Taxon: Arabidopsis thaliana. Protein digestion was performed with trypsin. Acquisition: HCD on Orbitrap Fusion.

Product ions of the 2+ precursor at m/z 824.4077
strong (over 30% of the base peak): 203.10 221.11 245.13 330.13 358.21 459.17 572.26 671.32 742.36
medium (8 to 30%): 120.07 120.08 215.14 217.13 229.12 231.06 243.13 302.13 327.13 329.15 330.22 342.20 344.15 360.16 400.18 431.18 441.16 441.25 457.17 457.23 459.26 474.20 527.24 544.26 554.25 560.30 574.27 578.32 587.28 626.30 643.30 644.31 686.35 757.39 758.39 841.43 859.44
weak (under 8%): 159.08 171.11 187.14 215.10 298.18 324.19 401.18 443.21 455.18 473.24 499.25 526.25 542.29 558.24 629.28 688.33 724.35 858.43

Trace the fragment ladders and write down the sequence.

The precursor at m/z 824.4077, charge 2+, has a neutral mass of 1646.801 Da.

The y ladder begins at 19.018 (water plus a proton) and is read from the C-terminus:
y1 120.07: +101.05 = T
y2 221.11: +101.04 = T
y? 578.32: +357.21 = a gap that this step does not resolve
Subtracting the last y ion from MH+: 1069.49 = a gap that this step does not resolve

Reading from the N-terminal end, the b series starts at a proton (1.007):
b2 231.06: +230.05 = tentatively D + D
b3 330.13: +99.07 = V
b4 459.17: +129.04 = E
b5 572.26: +113.09 = L/I
b6 671.32: +99.06 = V
b7 742.36: +71.04 = A
b8 841.43: +99.07 = V

From b 841.43, y 578.32 and the neutral mass: 229.07 = a gap (could be D + N, in either order)

That gives [230.05 Da]VELVAV[229.07 Da][357.21 Da]TT; these steps do not settle the rest. Leu and Ile weigh the same, so both are written L.

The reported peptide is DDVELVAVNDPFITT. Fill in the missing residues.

230.05 Da is DD, whose residues add up to 230.054.
229.07 Da is ND, whose residues add up to 229.070.
357.21 Da is PFI, whose residues add up to 357.205.
Total: 1646.804 Da calculated, 1646.801 Da from the precursor.

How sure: 99%
Ion assignments: {"120.07": "y1", "120.08": "immonium F", "171.11": "int. VA", "187.14": "int. IT-CO", "203.10": "y2-H2O", "215.10": "int. DV", "215.14": "int. IT", "217.13": "int. PF-CO", "221.11": "y2", "229.12": "int. VE", "231.06": "b2", "243.13": "int. EL", "245.13": "int. PF", "302.13": "a3", "324.19": "int. VEL-H2O", "327.13": "int. NDP", "329.15": "int. VND", "330.13": "b3", "342.20": "int. VEL", "344.15": "int. DVE", "358.21": "int. PFI", "360.16": "int. DPF", "400.18": "int. AVND", "431.18": "a4", "441.16": "b4-H2O", "457.23": "int. DVEL", "459.17": "b4", "459.26": "int. PFIT", "473.24": "int. DPFI", "474.20": "int. NDPF", "544.26": "a5", "554.25": "b5-H2O", "560.30": "y5-H2O", "572.26": "b5", "578.32": "y5", "671.32": "b6", "724.35": "b7-H2O", "742.36": "b7", "841.43": "b8"}